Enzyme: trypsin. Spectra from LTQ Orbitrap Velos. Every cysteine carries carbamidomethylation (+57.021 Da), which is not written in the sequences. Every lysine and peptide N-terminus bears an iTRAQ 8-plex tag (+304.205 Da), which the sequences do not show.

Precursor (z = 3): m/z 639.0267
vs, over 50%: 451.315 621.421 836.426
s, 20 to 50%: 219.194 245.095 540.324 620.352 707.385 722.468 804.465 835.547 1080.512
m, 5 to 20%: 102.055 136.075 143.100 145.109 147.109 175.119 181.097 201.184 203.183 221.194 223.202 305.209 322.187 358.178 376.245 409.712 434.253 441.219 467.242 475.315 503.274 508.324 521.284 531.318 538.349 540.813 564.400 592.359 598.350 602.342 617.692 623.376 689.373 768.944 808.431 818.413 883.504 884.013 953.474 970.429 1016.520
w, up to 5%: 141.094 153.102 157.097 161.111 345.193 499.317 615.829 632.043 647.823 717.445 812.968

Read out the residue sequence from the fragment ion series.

The 3+ precursor at m/z 639.0267 corresponds to a neutral mass of 1914.058 Da.

Reading the y ions from the C-terminus, with water plus a proton (19.018) as the start:
y1 451.315: +432.297 = K(+304.21)
y2 564.400: +113.085 = L/I
y3 621.421: +57.021 = G
y4 722.468: +101.047 = T
y5 835.547: +113.079 = L/I
Whole peptide (MH+) minus the last y ion: 1079.52 = residues left unassigned

For the b series, read from the N-terminus and start from a proton (1.007):
b1 434.253: +433.246 = E with the terminal +304.21
b2 521.284: +87.031 = S
b3 620.352: +99.068 = V
b4 707.385: +87.033 = S
b5 836.426: +129.041 = E
b7 1080.512: +244.086 = a gap (could be D + E, or M(+15.99) + P, in either order)

Result: ESVSE{244.086}LTGLK, incomplete where a mass is shown. L = Leu or Ile.

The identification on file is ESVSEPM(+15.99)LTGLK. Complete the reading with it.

244.086 = PM(+15.99) (calculated 244.088)
The peptide's calculated mass is 1914.059 Da.

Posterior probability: 99%
Fragment annotation: b5 = 836.426, y3 = 621.421, y1 = 451.315, PM(+15.99) internal = 245.095, y4 = 722.468, b3 = 620.352, y7++ = 540.324, b7 = 1080.512, y5 = 835.547, b4 = 707.385, b5-H2O = 818.413, b1 = 434.253, y2 = 564.400, b4-H2O = 689.373, b2 = 521.284, PM(+15.99)L internal = 358.178, a5 = 808.431, intact tag = 305.209, parent-CH4SO+++ = 617.692, y7-H2O++ = 531.318, y7-CH4SO++ = 508.324, imm(E) = 102.055, b3-H2O = 602.342, a3 = 592.359, b7-CH4SO = 1016.520, b2-H2O = 503.274